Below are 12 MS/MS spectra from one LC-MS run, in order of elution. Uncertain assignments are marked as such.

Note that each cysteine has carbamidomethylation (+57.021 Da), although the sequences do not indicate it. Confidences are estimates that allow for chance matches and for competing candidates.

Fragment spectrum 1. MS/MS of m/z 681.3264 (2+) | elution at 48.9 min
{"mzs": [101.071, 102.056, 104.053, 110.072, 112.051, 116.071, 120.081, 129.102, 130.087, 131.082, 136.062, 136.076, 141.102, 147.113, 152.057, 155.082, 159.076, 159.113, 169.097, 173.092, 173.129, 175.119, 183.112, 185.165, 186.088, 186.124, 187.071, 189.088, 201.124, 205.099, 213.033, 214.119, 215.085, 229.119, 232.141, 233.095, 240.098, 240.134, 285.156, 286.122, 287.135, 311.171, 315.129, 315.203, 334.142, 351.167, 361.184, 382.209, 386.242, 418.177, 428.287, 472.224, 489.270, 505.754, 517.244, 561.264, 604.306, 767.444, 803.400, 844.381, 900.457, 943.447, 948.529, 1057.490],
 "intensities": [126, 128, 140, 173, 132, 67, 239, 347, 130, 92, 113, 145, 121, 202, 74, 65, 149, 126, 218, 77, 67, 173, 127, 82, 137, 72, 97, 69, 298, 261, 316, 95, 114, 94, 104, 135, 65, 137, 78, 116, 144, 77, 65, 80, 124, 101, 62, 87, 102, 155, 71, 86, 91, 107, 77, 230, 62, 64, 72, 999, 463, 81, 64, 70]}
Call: FGEQPAQDSNLR - secure, 99%
Modifications: none
Monoisotopic mass: 1360.6371 Da
Cleavages seen: 7 of 11
Labelled peaks:
- 900.46: y8
- 205.10: b2
- 120.08: imm(F)
- 175.12: y1
- 102.06: imm(E)
- 101.07: imm(Q)
- 334.14: b3
- 505.75: y9-H2O^2
- 489.27: y4
- 803.40: y7
- 604.31: y5

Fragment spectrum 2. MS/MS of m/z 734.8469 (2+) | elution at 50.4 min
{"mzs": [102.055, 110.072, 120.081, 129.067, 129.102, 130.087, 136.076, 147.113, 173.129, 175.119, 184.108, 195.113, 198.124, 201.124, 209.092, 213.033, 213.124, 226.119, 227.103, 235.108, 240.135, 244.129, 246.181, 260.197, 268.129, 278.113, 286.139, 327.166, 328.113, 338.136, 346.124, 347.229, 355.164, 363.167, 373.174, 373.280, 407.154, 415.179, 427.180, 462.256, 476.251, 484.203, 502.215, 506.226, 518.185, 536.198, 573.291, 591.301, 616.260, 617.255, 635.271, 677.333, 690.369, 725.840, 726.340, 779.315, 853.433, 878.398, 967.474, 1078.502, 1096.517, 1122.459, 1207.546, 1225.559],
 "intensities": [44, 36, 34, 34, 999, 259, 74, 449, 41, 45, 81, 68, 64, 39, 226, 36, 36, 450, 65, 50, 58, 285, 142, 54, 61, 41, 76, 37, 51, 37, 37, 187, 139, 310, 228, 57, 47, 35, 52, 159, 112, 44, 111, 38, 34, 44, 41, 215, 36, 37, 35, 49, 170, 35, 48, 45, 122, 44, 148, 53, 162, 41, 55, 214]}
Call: DKEENYVEDTVK - secure, 99%
Modifications: none
Monoisotopic mass: 1467.6729 Da
Cleavages seen: 11 of 11
Labelled peaks:
- 129.10: y1-H2O
- 226.12: b2-H2O
- 147.11: y1
- 244.13: b2
- 130.09: y1-NH3
- 373.17: b3
- 591.30: y5
- 1225.56: y10
- 347.23: y3
- 690.37: y6
- 1096.52: y9
- 462.26: y4
- 967.47: y8
- 246.18: y2
- 355.16: b3-H2O
- 853.43: y7
- 502.22: b4
- 136.08: imm(Y)
- 227.10: b2-NH3
- 1207.55: y10-H2O
- 1078.50: y9-H2O
- 328.11: int(EDT-H2O)
- 677.33: y11^2
- 726.34: prec-H2O^2 iso1
- 407.15: int(ENY)
- 779.32: b6
- 102.06: imm(E)
- 536.20: int(EENY)
- 484.20: b4-H2O
- 878.40: b7
- 1122.46: b9
- 573.29: y5-H2O
- 173.13: int(TV-CO)
- 278.11: int(NY)
- 201.12: int(TV)
- 506.23: int(ENYV)
- 346.12: int(EDT)
- 616.26: b5
- 725.84: prec-H2O^2

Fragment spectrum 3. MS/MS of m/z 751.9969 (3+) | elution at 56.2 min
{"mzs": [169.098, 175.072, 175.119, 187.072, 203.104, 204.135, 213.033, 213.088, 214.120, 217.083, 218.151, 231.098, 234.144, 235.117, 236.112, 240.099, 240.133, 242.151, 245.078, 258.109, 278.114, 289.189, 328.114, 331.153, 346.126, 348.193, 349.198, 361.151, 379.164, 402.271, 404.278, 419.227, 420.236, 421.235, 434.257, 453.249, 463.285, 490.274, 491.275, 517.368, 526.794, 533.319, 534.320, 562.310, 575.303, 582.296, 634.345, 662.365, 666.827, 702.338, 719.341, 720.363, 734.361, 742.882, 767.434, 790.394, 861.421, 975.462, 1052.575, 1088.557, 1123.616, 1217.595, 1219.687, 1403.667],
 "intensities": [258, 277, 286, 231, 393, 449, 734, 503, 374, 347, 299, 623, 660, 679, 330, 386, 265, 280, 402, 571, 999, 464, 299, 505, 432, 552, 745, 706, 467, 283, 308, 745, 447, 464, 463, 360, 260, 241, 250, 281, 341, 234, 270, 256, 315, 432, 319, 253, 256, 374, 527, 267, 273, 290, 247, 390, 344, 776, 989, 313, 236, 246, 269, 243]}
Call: SSTETDETADEINAAHYSQGK - secure, 99%
Modifications: none
Monoisotopic mass: 2252.9669 Da
Cleavages seen: 11 of 20
Labelled peaks:
- 975.46: y9
- 419.23: y4
- 361.15: int(YSQ-H2O)
- 258.11: b3-H2O
- 719.34: y6
- 379.16: int(YSQ)
- 204.14: y2
- 346.13: int(ETD)
- 582.30: y5
- 790.39: y7
- 702.34: y13^2
- 861.42: y8
- 1088.56: y10
- 328.11: int(ETD-H2O)
- 175.07: b2
- 1217.60: y11
- 1403.67: y13

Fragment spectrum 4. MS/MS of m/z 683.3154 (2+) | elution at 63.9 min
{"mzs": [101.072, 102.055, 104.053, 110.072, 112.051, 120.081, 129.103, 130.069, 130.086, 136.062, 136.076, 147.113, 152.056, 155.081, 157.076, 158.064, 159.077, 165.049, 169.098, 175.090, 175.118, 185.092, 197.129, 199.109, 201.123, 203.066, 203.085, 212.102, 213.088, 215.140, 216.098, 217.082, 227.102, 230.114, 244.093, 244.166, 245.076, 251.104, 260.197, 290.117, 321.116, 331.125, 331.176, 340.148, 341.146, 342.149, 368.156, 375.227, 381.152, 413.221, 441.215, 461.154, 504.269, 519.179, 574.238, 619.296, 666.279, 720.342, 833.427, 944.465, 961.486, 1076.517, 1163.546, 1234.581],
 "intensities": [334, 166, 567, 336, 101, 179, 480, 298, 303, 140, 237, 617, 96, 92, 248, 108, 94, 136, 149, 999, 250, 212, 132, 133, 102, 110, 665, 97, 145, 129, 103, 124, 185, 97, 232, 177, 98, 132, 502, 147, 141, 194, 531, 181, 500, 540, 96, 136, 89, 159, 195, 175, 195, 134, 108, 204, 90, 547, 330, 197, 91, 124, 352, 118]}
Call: MASDQLTDEDIK - secure, 99%
Modifications: none
Monoisotopic mass: 1364.6130 Da
Cleavages seen: 11 of 11
Labelled peaks:
- 175.09: a2
- 203.09: b2
- 147.11: y1
- 104.05: imm(M)
- 720.34: y6
- 260.20: y2
- 129.10: y1-H2O
- 1163.55: y10
- 101.07: imm(Q)
- 833.43: y7
- 130.09: y1-NH3
- 244.09: int(DQ)
- 619.30: y5
- 944.47: y8-NH3
- 504.27: y4
- 331.13: int(SDQ)
- 461.15: int(TDED)
- 102.06: imm(E)
- 290.12: b3
- 375.23: y3
- 197.13: int(LT-H2O)
- 215.14: int(LT)
- 1076.52: y9
- 217.08: int(TD)
- 1234.58: y11
- 203.07: int(SD)
- 216.10: int(DQ-CO)
- 245.08: int(DE)
- 159.08: int(AS)
- 961.49: y8

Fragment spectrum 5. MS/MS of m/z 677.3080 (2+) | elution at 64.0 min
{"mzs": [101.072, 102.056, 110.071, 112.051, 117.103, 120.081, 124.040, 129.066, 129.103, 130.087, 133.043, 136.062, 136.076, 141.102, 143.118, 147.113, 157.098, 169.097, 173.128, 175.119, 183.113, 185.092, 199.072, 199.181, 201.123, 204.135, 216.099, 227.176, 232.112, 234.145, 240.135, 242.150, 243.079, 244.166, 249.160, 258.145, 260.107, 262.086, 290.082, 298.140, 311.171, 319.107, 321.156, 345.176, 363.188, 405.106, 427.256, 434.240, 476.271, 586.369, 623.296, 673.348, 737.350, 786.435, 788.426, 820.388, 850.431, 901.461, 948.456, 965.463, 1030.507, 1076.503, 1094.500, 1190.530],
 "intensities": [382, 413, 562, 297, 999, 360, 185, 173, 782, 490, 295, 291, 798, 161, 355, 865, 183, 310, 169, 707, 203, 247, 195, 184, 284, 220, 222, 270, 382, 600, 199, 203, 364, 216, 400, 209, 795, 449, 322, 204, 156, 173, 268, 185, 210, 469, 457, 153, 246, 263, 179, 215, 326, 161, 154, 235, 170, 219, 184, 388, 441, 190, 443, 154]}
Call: VCEDLNM[Oxidation]LESK - secure, 99%
Modifications: oxidation on M7
Monoisotopic mass: 1352.5952 Da
Cleavages seen: 8 of 10
Labelled peaks:
- 147.11: y1
- 260.11: b2
- 129.10: y1-H2O
- 234.15: y2
- 130.09: y1-NH3
- 405.11: int(CED)
- 1094.50: y9
- 1030.51: y9-CH4SO
- 102.06: imm(E)
- 965.46: y8
- 232.11: a2
- 737.35: y6
- 133.04: imm(C(cam))
- 476.27: y4
- 901.46: y8-CH4SO
- 673.35: y6-CH4SO
- 363.19: y3
- 1076.50: y9-H2O
- 345.18: y3-H2O
- 850.43: y7
- 786.44: y7-CH4SO
- 1190.53: y10-CH4SO

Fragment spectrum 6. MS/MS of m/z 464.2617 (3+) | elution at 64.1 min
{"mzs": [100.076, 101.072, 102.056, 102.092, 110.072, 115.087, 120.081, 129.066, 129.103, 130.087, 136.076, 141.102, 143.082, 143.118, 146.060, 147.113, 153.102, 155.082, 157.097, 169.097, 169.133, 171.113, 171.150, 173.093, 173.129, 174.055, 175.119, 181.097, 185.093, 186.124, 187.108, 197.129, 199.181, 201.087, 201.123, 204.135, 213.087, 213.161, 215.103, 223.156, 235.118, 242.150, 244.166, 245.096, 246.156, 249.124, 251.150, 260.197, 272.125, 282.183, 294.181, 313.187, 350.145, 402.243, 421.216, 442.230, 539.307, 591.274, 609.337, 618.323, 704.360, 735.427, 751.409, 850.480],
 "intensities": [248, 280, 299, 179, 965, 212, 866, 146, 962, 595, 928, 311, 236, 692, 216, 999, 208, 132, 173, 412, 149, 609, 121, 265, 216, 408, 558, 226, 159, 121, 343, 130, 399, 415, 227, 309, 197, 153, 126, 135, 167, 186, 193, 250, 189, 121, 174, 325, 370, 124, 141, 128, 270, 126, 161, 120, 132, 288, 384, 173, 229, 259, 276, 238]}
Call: VAEAAVVAAPHDIK - secure, 99%
Modifications: none
Monoisotopic mass: 1389.7616 Da
Cleavages seen: 7 of 13
Labelled peaks:
- 147.11: y1
- 110.07: imm(H)
- 129.10: y1-H2O
- 143.12: a2
- 171.11: b2
- 130.09: y1-NH3
- 609.34: y5
- 272.13: int(AEA)
- 260.20: y2
- 102.06: imm(E)
- 751.41: y7
- 350.15: int(PHD)
- 850.48: y8
- 153.10: b2-H2O
- 242.15: int(AAV)
- 442.23: b5

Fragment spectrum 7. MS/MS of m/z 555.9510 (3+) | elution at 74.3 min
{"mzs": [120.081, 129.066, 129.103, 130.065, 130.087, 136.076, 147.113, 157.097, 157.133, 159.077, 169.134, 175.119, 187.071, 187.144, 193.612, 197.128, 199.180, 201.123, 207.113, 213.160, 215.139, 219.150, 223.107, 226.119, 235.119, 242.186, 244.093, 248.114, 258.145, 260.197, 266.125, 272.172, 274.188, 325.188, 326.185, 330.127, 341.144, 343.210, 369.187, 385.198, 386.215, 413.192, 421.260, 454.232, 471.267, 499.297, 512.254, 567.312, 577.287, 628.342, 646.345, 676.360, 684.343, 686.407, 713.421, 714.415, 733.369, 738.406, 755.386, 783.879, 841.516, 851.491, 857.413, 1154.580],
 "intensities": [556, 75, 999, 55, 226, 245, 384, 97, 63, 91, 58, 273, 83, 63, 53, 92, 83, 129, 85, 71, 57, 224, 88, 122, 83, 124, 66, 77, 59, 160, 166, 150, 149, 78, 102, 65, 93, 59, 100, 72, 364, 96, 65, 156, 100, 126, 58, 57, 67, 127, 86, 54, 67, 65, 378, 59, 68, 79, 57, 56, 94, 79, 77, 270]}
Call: VFGAHPTVNDELPNR - secure, 98%
Modifications: none
Monoisotopic mass: 1664.8271 Da
Cleavages seen: 7 of 14
Labelled peaks:
- 120.08: imm(F)
- 386.22: y3
- 175.12: y1
- 1154.58: y10
- 219.15: a2
- 266.13: int(GAH)
- 454.23: int(ELPN)
- 628.34: y5
- 499.30: y4
- 369.19: y3-NH3
- 413.19: int(FGAH)
- 325.19: int(LPN)
- 857.41: y7
- 783.88: y14^2
- 193.61: y3^2

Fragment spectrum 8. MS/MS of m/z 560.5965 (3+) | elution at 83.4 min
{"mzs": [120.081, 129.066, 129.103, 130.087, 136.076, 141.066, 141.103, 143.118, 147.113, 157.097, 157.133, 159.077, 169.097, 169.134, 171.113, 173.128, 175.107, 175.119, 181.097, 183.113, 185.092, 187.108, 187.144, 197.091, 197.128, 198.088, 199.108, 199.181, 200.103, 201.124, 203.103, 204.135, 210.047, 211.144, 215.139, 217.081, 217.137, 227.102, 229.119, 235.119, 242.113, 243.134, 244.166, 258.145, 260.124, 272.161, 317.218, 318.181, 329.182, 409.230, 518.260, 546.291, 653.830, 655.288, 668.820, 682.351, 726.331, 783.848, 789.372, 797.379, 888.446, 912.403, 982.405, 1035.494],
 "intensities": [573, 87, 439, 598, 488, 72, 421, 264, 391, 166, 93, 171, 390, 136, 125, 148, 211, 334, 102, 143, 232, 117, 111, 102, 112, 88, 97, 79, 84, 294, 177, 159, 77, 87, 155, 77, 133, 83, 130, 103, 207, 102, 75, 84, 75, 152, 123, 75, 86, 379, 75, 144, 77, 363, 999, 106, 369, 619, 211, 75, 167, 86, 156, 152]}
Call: IDDVRVPDDERMGY - probable, 90%
Modifications: none
Monoisotopic mass: 1678.7621 Da
Cleavages seen: 4 of 13
Labelled peaks:
- 668.82: y11^2
- 783.85: y13^2
- 136.08: imm(Y)
- 726.33: y12^2
- 655.29: y5
- 201.12: a2
- 229.12: b2
Probably co-isolated: TTGITGLFVNEHPHR, 3+, precursor 560.30. Ions: y1 175.12, b2 203.10, b3 260.12, y3 409.23, y4 546.29, y6 789.37, y7 888.45

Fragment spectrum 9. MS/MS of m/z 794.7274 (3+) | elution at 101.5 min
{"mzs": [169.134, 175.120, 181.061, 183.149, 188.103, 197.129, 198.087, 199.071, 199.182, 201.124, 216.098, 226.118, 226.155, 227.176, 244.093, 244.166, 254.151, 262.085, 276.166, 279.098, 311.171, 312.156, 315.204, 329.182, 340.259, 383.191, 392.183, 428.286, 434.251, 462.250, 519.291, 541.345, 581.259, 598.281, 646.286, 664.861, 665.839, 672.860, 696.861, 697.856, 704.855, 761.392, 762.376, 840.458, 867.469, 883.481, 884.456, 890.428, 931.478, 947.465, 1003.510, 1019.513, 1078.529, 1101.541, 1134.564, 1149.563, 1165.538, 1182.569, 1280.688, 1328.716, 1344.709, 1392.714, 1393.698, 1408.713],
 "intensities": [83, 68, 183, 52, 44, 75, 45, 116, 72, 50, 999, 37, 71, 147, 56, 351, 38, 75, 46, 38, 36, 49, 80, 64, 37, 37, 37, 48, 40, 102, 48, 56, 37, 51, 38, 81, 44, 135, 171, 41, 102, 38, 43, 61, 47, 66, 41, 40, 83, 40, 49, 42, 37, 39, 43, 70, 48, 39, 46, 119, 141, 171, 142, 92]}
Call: SQIGTENM[Oxidation]IPIGGHPQM[Oxidation]MIAPK - uncertain, 45% or SQIGTENM[Oxidation]IPIGGHPQMM[Oxidation]IAPK - uncertain, 45%
Same sequence; the site is what is uncertain.
Labelled peaks for the leading candidate:
- 216.10: b2
- 244.17: y2
- 696.86: y13^2
- 1392.71: y13
- 1328.72: y13-CH4SO
- 199.07: b2-NH3
- 462.25: int(PIGGH)
- 931.48: y8
- 664.86: y13-CH4SO^2
- 315.20: y3
- 262.09: int(NM[Oxidation])
- 226.16: y2-H2O
- 329.18: b3
- 244.09: int(EN)
- 598.28: b6-H2O
- 312.16: b3-NH3
- 428.29: y4
- 198.09: b2-H2O
- 188.10: a2
- 1182.57: y11
- 226.12: int(PQ)
- 311.17: b3-H2O

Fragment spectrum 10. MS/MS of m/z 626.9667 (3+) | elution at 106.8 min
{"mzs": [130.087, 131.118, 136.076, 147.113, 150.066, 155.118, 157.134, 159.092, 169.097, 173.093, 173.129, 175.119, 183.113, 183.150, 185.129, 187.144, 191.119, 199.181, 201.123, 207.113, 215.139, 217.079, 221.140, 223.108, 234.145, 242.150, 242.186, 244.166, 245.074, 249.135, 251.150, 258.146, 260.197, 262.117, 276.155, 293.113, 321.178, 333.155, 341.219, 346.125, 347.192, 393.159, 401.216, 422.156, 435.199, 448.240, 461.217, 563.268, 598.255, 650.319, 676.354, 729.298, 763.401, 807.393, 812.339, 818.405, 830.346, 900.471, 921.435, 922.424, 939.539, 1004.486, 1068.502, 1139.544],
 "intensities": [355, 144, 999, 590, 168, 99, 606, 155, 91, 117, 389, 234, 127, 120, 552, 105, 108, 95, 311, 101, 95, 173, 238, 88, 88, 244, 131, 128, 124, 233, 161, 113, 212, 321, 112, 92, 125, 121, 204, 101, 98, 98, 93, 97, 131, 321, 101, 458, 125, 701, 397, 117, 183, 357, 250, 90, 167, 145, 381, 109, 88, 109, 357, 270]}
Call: VTDEYEELHIPTMSSK - probable, 90%
Modifications: none
Monoisotopic mass: 1877.8717 Da
Cleavages seen: 6 of 15
Labelled peaks:
- 136.08: imm(Y)
- 650.32: y6
- 147.11: y1
- 173.13: a2
- 130.09: y1-NH3
- 201.12: b2
- 763.40: y7
- 183.11: b2-H2O
- 321.18: y3
- 346.13: int(TDE)
- 422.16: int(EYE)
- 234.15: y2

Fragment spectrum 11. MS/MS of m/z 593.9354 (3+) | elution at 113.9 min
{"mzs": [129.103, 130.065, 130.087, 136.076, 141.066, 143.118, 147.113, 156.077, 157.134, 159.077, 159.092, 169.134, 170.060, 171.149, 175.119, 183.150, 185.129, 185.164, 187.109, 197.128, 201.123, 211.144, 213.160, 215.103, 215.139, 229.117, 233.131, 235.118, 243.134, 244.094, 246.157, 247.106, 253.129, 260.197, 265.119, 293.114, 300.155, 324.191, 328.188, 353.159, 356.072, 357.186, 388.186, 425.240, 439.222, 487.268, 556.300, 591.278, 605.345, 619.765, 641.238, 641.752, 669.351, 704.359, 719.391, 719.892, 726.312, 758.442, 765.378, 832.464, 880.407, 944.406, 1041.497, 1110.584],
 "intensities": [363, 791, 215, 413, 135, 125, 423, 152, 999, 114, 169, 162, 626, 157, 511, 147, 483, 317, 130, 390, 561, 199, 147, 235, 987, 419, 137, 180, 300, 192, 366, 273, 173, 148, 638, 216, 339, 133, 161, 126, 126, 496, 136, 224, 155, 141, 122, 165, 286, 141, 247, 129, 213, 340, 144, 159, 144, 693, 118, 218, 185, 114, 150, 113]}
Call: EYLADLMDCPHIM[Oxidation]R - probable, 85% or none of these - outside chance, 15%
Modifications: oxidation on M13
Monoisotopic mass: 1778.7790 Da
Cleavages seen: 4 of 13
Labelled peaks:
- 265.12: a2
- 175.12: y1
- 136.08: imm(Y)
- 293.11: b2
- 669.35: y5
- 880.41: y7-CH4SO
- 388.19: b3-H2O
- 765.38: y6-CH4SO
- 944.41: y7

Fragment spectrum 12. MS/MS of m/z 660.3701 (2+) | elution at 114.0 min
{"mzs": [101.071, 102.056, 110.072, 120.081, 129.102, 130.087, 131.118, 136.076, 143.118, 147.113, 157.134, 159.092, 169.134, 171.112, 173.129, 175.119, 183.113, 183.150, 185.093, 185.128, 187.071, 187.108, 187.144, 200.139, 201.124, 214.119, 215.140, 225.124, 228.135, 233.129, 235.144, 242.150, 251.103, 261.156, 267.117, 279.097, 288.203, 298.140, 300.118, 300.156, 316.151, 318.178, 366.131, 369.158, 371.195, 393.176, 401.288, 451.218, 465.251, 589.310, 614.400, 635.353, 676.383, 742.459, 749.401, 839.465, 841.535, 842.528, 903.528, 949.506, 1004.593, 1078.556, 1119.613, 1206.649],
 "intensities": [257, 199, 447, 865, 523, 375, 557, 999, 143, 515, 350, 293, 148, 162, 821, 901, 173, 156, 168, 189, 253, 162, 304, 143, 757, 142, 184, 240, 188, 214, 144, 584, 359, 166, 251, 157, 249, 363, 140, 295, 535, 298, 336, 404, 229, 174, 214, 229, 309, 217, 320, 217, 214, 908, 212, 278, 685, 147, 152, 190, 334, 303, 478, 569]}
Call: ISDYVQNVILR - secure, 99%
Modifications: none
Monoisotopic mass: 1318.7245 Da
Cleavages seen: 8 of 10
Labelled peaks:
- 136.08: imm(Y)
- 742.46: y6
- 175.12: y1
- 173.13: a2
- 201.12: b2
- 1206.65: y10
- 316.15: b3
- 1119.61: y9
- 298.14: b3-H2O
- 366.13: int(SDY)
- 1004.59: y8
- 614.40: y5
- 101.07: imm(Q)
- 288.20: y2
- 401.29: y3
- 183.11: b2-H2O

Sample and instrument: The study covers Caenorhabditis elegans and Homo sapiens. Digestion: trypsin. Mass spectrometer Q Exactive HF, fragmentation HCD.